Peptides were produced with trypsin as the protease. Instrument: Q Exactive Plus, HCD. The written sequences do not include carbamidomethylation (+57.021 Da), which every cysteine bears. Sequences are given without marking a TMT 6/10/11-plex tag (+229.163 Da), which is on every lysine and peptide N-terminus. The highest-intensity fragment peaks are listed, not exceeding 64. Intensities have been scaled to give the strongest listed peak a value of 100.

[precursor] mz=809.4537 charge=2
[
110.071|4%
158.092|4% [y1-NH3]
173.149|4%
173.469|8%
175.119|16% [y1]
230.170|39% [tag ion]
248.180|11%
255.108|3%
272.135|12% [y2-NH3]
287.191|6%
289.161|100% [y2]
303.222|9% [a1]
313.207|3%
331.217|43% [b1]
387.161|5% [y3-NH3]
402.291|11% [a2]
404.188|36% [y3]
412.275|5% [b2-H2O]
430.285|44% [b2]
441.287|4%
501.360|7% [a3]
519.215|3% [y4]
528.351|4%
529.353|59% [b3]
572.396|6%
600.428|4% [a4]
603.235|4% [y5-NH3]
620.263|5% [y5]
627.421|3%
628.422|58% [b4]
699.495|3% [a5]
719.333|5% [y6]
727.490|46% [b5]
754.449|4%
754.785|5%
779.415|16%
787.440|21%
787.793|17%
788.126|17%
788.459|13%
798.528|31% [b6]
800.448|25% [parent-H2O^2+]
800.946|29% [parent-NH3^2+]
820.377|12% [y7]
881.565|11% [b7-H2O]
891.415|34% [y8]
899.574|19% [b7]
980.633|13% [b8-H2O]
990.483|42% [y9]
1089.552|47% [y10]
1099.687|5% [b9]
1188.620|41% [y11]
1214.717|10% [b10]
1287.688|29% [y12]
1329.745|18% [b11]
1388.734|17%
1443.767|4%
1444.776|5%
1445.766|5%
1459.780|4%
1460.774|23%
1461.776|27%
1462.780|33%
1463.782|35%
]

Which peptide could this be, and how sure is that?
TVVVVATVTDDNR
Conf.: confident, 99%
Could also be: none in contention

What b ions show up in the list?
b1, b2, b3, b4, b5, b6, b7, b9, b10 and b11.

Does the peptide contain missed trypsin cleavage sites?
Missed sites: 0.